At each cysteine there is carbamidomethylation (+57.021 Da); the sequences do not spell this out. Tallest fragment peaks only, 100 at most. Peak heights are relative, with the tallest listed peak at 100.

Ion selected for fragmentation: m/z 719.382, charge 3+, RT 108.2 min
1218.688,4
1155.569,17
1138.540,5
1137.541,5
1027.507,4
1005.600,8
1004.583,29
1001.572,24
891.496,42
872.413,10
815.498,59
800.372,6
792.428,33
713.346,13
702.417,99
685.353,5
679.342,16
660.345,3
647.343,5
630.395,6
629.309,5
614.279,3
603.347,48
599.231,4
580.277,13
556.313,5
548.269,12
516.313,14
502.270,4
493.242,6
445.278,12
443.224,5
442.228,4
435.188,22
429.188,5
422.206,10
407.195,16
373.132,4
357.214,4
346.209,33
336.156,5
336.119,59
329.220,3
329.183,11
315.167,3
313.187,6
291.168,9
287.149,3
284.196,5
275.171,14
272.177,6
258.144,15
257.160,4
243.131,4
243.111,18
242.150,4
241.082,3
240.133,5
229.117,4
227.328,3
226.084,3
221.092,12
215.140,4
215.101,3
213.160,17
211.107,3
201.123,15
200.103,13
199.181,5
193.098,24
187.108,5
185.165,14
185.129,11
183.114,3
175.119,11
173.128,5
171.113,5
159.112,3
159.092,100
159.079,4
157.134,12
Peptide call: LAQEDGVSLNQWIVSAVAQK (very high, 99%)
Elemental formula: C95H154N26O31
Monoisotopic mass: 2155.1273 Da
Bond coverage: 15 of 19
Residues whose order the peaks leave open: L1-A2, D5-G6, L9-N10, Q19-K20
Fragment matches:
m/z 159.092: Imm-W
m/z 702.417: y7
m/z 815.498: y8
m/z 603.347: y6
m/z 346.209: y3
m/z 1001.572: y9
m/z 243.111: internal NQ
m/z 213.160: internal IV
m/z 1155.569: b11
m/z 201.123: internal SL
m/z 258.144: y2-NH3
m/z 185.165: internal IV-CO
m/z 516.313: y5
m/z 275.171: y2
m/z 713.346: b7
m/z 200.103: internal AQ
m/z 157.134: a2
m/z 445.278: y4
m/z 185.129: b2
m/z 329.183: y3-NH3
m/z 313.187: b3
m/z 800.372: b8
m/z 1138.540: b11-NH3
m/z 173.128: internal SL-CO
m/z 685.353: a7
m/z 187.108: internal VS
m/z 556.313: y10-H2O++
m/z 443.224: internal SLNQ
m/z 429.188: internal NQW
m/z 171.113: internal AV
m/z 1027.507: b10
m/z 442.228: b4
m/z 257.160: y2-H2O
m/z 357.214: internal GVSL
m/z 242.150: internal AVA
m/z 614.279: b6
m/z 315.167: internal SLN
m/z 183.114: internal SL-H2O
m/z 159.112: internal VS-CO

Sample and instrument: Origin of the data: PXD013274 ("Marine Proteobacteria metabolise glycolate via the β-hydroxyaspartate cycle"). Organism of origin: Paracoccus denitrificans PD1222. Sample details: strain: PD1222; material: cells; time: mid-exponential phase; extract: SDS lysate, tryptic peptides (SP3). The digestion used trypsin. What were the spectra measured on? Q Exactive.